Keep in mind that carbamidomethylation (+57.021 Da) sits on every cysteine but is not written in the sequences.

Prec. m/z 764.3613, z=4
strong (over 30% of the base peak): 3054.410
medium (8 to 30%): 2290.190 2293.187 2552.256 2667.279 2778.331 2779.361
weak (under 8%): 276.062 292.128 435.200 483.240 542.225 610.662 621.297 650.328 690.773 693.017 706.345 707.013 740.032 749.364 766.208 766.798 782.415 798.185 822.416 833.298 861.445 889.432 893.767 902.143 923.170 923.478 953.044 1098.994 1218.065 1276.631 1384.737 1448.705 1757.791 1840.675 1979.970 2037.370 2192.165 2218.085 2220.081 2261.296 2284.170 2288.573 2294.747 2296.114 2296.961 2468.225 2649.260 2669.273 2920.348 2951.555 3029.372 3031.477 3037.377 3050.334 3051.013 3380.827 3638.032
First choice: DCIDSFVTHCVRPFCSLVQIHGHNR
Assignment confidence: high, 90%
Modifications: only the fixed ones; Calculated mass: 3053.4171 Da; Precursor mass error: -0.3 ppm; Share of listed intensity explained: 38%; Cleavages seen: 8 of 24; Organism: Mus musculus; Stretches of unproven order: D1-C2, D4-V7, C10-V18, Q19-I20, G22-R25
Peak annotations: precursor 3054.410; y23 2779.361; y22+++ 889.432; b2 276.062; y7 861.445; y17+++ 706.345; y18+++ 740.032; y4 483.240; y22-NH3 2649.260; y16 1979.970; b20++ 1218.065; y18 2218.085

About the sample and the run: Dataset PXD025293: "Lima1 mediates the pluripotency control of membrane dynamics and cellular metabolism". Organism: Mus musculus. Recorded for this sample: treatment: proximity-dependent biotinylation of Lima1 interactors; extract: anti-biotin antibody enrichment of biotinylated peptides. Protease used: trypsin. Spectrometer: timsTOF Pro. Where isotope peaks gave a fragment's charge, it was converted to its singly charged m/z.